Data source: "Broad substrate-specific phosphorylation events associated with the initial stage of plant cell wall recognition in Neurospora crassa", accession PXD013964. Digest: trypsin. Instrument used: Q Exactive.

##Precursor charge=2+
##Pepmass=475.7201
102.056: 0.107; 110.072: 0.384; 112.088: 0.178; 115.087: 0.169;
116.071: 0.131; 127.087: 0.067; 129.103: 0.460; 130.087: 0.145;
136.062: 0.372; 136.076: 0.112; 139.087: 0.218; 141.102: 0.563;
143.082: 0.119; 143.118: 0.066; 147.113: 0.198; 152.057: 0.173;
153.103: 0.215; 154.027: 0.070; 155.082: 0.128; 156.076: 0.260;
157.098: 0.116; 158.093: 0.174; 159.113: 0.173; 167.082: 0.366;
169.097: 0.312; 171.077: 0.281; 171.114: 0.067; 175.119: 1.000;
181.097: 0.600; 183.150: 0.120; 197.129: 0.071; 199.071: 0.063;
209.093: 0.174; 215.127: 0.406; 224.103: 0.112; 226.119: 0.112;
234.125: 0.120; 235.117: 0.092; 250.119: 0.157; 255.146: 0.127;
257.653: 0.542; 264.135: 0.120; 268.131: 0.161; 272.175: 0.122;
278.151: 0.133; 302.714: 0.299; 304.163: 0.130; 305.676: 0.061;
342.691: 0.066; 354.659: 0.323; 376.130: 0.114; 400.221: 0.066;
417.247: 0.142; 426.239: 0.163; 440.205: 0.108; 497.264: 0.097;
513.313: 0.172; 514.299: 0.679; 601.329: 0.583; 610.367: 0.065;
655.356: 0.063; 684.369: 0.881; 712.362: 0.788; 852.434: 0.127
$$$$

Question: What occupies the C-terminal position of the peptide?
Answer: R (arginine).

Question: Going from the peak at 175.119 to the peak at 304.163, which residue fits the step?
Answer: Observed difference: 129.044. Matching residue: glutamate (E). Residue mass: 129.043.

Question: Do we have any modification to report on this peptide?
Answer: Yes, the peptide is modified: phosphorylation on T3.

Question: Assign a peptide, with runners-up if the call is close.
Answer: APT[Phospho]SPIER
Certainty: high
Could also be: APTS[Phospho]PIER - very low

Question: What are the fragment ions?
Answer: immonium E 102.056, immonium R-NH3 112.088, a2 141.102, y1-NH3 158.093, b2 169.097, y1 175.119, y4(2+) 257.653, y2 304.163, y6-H3PO4(2+) 342.691, y3-NH3 400.221, y3 417.247, y7(2+) 440.205, y4 514.299, y5 601.329, y6-H3PO4 684.369